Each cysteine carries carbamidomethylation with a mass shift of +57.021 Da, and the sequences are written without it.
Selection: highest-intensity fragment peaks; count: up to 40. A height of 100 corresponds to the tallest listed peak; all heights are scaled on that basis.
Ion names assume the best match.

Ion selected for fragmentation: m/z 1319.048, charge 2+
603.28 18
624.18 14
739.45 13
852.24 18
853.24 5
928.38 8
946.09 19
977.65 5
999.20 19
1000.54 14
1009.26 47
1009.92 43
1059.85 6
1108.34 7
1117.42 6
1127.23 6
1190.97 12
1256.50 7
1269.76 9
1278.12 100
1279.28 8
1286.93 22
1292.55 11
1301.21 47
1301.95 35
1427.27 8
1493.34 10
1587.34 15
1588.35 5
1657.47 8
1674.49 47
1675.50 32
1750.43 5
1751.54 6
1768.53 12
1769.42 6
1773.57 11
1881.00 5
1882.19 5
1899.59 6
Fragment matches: y5 624.18, y7 852.24, y8 999.20, y9 1127.23, y10 1256.50, y12 1427.27, y13 1587.34, y14 1674.49, y15 1773.57, y17++ 1009.26, y18++ 1059.85, y19++ 1117.42, y20++ 1190.97, y14-NH3 1657.47, y19-H2O++ 1108.34, b8-NH3 946.09, b13-NH3 1493.34, b15-NH3 1768.53, y7 M+1 853.24, y13 M+1 1588.35, y14 M+1 1675.50, b15-NH3 M+1 1769.42
ID: QQM[Oxidation]DTPM[Oxidation]VSCGNEQFLDNSFEK, almost certain, 99%
Calculated mass: 2636.0829 Da | Matched intensity: 47% | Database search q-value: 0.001 | Organism: Homo sapiens | Stretches of unproven order: P6-M7, G11-N12, L16-D17, N18-K22

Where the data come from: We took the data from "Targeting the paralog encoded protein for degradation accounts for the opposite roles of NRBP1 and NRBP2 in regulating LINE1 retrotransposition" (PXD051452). Sample: Homo sapiens. Sample details: strain: MCF-7; material: cells; extract: immunoprecipitate, in-gel trypsin digest. The protein sample was treated with trypsin for digestion. MS2 resolution: low (0.5 m/z tolerance).